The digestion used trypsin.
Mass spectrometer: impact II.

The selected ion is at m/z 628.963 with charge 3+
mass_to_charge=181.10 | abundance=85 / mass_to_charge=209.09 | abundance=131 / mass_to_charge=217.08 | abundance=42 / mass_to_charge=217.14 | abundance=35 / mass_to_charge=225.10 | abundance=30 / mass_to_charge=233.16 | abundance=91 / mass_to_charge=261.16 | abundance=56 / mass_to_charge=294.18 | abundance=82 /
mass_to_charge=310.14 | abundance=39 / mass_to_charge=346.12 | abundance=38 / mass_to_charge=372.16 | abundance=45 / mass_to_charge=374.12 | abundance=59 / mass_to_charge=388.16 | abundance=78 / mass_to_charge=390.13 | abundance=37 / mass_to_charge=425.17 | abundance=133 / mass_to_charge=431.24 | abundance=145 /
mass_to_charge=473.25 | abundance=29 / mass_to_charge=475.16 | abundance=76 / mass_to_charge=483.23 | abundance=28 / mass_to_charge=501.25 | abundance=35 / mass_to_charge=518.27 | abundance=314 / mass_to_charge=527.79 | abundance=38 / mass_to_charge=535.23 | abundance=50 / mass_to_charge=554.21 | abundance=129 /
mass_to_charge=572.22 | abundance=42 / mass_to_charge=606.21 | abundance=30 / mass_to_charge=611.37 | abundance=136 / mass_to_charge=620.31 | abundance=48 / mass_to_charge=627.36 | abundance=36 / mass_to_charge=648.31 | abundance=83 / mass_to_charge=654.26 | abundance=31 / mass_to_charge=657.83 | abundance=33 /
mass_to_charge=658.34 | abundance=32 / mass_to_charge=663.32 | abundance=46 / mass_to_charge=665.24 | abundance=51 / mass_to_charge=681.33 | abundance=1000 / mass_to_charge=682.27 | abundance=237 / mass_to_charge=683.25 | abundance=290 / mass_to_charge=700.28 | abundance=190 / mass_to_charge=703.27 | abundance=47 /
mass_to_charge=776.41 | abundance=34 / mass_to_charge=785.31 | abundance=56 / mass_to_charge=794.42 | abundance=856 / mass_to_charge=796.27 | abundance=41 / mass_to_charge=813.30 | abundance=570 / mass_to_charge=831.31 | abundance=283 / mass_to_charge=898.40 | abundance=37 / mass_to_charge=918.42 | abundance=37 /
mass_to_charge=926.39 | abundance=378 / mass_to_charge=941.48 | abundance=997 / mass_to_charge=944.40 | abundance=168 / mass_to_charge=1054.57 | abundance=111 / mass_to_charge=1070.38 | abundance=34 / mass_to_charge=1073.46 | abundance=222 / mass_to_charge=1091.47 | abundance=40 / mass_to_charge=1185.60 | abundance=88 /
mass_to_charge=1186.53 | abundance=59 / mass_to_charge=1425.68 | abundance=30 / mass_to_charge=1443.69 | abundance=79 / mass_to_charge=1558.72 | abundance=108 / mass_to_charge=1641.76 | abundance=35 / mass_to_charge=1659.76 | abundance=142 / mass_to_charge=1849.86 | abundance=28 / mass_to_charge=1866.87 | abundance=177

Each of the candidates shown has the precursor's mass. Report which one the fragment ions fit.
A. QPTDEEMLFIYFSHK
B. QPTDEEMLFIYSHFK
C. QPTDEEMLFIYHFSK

B, which is QPTDEEMLFIYSHFK. Series b and y, matched ions: 15 for A, 17 for B and 15 for C.

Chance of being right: 0.99
Matched peaks: b(2)-NH3 209.09 | int TD 217.08 | int SH 225.10 | int LF-CO 233.16 | int LF 261.16 | y(2) 294.18 | b(3)-NH3 310.14 | int TDE 346.12 | int SHF 372.16 | int DEE 374.12 | int YSH 388.16 | int EEM 390.13 | b(4)-NH3 425.17 | y(3) 431.24 | int TDEE 475.16 | y(4)-NH3 501.25 | y(4) 518.27 | y(8)^2 527.79 | int YSHF 535.23 | b(5)-NH3 554.21 | int PTDEE 572.22 | y(10)^2 657.83 | y(5)-H2O 663.32 | y(5) 681.33 | b(6)-H2O 682.27 | b(6)-NH3 683.25 | b(6) 700.28 | y(6)-H2O 776.41 | y(6) 794.42 | b(7)-H2O 813.30 | b(7) 831.31 | b(8)-H2O 926.39 | y(7) 941.48 | b(8) 944.40 | y(8) 1054.57 | b(9)-H2O 1073.46 | b(9) 1091.47 | y(9) 1185.60 | b(10)-H2O 1186.53 | y(11)-H2O 1425.68 | y(11) 1443.69 | y(12) 1558.72 | y(13)-H2O 1641.76 | y(13) 1659.76